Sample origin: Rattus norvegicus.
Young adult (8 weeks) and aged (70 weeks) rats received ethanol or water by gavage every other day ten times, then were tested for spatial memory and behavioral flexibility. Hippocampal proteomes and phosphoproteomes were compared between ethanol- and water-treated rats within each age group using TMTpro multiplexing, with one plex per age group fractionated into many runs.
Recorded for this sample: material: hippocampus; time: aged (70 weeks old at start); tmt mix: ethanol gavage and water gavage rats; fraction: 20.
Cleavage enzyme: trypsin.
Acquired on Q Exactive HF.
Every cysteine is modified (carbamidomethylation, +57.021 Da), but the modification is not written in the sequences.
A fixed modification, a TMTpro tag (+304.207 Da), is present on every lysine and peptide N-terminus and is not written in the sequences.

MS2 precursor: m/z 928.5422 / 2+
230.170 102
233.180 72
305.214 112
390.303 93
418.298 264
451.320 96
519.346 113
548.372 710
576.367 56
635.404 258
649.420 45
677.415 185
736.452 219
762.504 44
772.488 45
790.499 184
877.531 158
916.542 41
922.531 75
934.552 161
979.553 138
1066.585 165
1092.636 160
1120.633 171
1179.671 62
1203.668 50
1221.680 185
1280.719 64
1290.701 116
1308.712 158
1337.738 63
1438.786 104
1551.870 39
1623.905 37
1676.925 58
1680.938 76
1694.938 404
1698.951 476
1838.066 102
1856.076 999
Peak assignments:
451.320,y1+ +K
548.372,y2+ +P
635.404,y3+ +S
736.452,y4+ +T
922.531,y5+ +W
979.553,y6+ +G
1066.585,y7+ +S
1179.671,y8+ +L
1280.719,y9+ +T
1337.738,y10+ +G
1438.786,y11+ +T
418.298,b1+ +L
519.346,b2+ +T
576.367,b3+ +G
677.415,b4+ +T
790.499,b5+ +L
877.531,b6+ +S
934.552,b7+ +G
1120.633,b8+ +W
1221.680,b9+ +T
1308.712,b10+ +S
772.488,b5-H2O+
916.542,b7-H2O+
1203.668,b9-H2O+
1290.701,b10-H2O+
390.303,a1+
649.420,a4+
762.504,a5+
1092.636,a8+
1856.076,p+
305.214,tag ion
Peptide matches:
- LTGTLSGWTSPK 99%
Modifications: only the fixed ones; Elemental formula: C72[13C]14H140N16[15N]4O24; Calculated monoisotopic mass: 1855.0700 Da; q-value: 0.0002; Protein: Aconitate hydratase, mitochondrial (Aco2, Q9ER34); Residues: 234-245; Observed mass: 1855.070 Da